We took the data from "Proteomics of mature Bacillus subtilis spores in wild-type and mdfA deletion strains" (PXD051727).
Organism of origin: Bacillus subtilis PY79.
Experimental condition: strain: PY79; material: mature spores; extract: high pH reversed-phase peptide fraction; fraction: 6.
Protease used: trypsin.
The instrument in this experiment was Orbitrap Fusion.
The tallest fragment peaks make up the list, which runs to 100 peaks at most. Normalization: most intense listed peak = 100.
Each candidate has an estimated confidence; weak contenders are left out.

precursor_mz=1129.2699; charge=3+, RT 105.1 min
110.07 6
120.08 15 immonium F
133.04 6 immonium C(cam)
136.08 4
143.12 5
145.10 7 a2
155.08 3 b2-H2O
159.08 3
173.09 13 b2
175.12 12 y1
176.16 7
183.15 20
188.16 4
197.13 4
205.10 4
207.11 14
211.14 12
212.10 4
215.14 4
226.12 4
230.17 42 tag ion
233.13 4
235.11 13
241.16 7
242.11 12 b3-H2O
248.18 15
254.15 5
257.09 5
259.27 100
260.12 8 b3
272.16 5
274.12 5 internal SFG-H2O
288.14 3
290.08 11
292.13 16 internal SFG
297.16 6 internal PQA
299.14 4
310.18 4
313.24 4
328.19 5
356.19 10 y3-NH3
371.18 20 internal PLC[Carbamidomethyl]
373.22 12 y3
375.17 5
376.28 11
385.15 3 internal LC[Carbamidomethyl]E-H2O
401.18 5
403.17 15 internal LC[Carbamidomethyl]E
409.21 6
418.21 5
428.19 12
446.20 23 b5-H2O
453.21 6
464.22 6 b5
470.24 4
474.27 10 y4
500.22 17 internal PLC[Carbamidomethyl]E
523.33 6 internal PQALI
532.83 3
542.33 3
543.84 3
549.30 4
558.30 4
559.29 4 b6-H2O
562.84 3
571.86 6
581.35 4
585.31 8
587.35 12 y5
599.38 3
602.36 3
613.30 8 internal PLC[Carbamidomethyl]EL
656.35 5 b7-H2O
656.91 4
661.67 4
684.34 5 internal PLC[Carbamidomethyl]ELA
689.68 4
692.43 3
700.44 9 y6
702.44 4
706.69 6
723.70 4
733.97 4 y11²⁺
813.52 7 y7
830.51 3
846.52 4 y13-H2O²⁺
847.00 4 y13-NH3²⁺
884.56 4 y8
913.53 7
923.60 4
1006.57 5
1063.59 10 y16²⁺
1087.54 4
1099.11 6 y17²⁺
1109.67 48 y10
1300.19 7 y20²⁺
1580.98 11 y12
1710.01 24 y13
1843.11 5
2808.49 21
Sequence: TASFGIPLC[Carbamidomethyl]ELADWDENK[TMT6plex]PQALILTPTR
Confidence: fairly confident, 90%
Elemental formula: C149[13C]4H242N37[15N]O46S; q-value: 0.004; Precursor neutral mass: 3384.788 Da; Stretches of unproven order: T1-A2, F4-G5, I6-L8, C9-L11, D13-D15, P19-Q20, P26-T27